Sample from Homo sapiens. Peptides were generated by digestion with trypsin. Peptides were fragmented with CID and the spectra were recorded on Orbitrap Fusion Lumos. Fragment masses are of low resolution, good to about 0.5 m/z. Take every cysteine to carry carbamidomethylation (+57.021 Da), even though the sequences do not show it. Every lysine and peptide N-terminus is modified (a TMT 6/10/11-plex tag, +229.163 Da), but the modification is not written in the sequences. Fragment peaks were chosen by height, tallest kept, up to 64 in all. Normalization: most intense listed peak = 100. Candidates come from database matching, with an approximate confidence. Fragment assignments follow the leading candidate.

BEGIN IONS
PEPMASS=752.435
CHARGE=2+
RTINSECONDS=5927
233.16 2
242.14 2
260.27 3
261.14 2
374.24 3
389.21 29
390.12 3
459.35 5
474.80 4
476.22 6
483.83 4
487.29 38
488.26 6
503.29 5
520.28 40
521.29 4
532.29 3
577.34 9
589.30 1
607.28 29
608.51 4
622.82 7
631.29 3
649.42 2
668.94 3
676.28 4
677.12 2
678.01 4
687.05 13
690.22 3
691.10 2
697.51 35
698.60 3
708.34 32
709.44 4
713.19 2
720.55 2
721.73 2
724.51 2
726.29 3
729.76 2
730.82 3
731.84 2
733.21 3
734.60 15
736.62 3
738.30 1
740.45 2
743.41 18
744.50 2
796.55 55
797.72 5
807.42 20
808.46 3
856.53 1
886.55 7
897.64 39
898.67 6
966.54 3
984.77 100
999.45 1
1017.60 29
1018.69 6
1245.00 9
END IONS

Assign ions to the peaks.
242.14 y2-H2O; 260.27 y2; 374.24 b2; 459.35 a3; 487.29 b3; 488.26 b3 M+1; 503.29 y4-NH3; 520.28 y4; 521.29 y4 M+1; 589.30 y5-H2O; 607.28 y5; 697.51 b5; 698.60 b5 M+1; 708.34 y6; 709.44 y6 M+1; 743.41 prec-H2O(2+); 796.55 b6; 797.72 b6 M+1; 807.42 y7; 808.46 y7 M+1; 897.64 b7; 898.67 b7 M+1; 966.54 b8-H2O; 984.77 b8; 1017.60 y9; 1018.69 y9 M+1

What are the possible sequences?
SGIPIVTSPYQI (confidence 0.99)

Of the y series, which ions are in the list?
y2, y4, y5, y6, y7 and y9.

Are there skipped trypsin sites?
No missed sites.